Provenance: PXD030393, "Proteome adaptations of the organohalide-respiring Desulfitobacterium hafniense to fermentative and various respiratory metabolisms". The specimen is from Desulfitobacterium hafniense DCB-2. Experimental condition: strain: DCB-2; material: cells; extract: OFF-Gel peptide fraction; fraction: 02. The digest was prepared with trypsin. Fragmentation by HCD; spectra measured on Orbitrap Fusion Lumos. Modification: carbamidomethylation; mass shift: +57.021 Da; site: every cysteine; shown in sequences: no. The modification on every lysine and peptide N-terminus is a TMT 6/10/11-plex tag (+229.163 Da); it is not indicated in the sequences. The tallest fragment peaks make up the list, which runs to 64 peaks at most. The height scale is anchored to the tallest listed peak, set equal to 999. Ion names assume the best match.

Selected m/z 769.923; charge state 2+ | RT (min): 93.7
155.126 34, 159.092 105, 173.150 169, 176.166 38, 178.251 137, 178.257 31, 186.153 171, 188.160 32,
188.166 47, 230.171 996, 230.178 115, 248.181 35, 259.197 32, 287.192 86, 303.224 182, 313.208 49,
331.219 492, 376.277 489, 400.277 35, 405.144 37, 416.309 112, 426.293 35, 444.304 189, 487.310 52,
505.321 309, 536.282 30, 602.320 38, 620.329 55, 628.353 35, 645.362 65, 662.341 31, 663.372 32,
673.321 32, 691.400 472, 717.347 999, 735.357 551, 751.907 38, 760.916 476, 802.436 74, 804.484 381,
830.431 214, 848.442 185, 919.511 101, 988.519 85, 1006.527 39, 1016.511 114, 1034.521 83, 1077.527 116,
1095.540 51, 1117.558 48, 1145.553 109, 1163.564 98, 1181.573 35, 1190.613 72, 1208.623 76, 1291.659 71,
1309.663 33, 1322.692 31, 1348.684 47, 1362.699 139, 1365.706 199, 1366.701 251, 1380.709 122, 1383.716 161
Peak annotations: none
Assignment: no reliable match
Precursor neutral mass: 1537.831 Da